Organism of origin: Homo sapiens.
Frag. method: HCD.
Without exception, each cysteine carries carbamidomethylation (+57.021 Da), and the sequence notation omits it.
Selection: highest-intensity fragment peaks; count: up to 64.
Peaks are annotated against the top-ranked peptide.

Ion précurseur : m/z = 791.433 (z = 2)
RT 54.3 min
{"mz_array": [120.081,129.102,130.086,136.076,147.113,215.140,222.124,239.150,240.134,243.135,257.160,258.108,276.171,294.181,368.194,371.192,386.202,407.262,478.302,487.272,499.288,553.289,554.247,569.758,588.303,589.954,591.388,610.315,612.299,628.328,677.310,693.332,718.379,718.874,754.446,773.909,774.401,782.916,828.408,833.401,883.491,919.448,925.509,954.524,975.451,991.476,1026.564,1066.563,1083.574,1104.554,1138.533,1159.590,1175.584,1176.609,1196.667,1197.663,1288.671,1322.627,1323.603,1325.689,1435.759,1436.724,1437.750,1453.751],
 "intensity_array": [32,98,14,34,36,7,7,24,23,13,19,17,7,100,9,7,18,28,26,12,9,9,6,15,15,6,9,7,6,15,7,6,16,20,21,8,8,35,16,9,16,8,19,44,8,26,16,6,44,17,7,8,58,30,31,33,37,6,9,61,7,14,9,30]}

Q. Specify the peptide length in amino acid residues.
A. Number of residues: 13.

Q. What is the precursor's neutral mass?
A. Evaluating 2 × (m/z − 1.00728) gives 1580.851 Da.

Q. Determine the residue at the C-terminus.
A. Lysine (K).

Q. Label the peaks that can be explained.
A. {"y_1+ +K": 147.113, "y_2+ +F": 294.181, "y_3+ +I": 407.262, "y_4+ +A": 478.302, "y_5+ +L": 591.388, "y_6+ +Y": 754.446, "y_7+ +E": 883.491, "y_8+ +A": 954.524, "y_9+ +E": 1083.574, "y_10+ +L": 1196.667, "y_11+ +E": 1325.689, "y_12+ +Q": 1453.751, "b_2+ +KQ": 257.160, "b_3+ +E": 386.202, "b_4+ +L": 499.288, "b_5+ +E": 628.328, "b_7+ +AE": 828.408, "b_8+ +Y": 991.476, "b_9+ +L": 1104.554, "b_10+ +A": 1175.584, "b_10++": 588.303, "b_11+ +I": 1288.671, "b_12+ +F": 1435.759, "b_12++": 718.379, "y_1-H2O+": 129.102, "y_1-NH3+": 130.086, "y_2-H2O+": 276.171, "y_9-NH3+": 1066.563, "y_12-NH3+": 1436.724, "y_12-NH3++": 718.874, "b_2-H2O+": 239.150, "b_2-NH3+": 240.134, "b_3-H2O+": 368.194, "b_5-H2O+": 610.315, "p-NH3++": 782.916, "int(EL-CO)": 215.140, "int(EL)": 243.135, "int(QE)": 258.108, "int(QEL)": 371.192, "F immonium": 120.081, "Y immonium": 136.076, "y_10+ iso1": 1197.663}

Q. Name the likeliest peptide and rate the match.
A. KQELEAEYLAIFK
P(correct): 0.99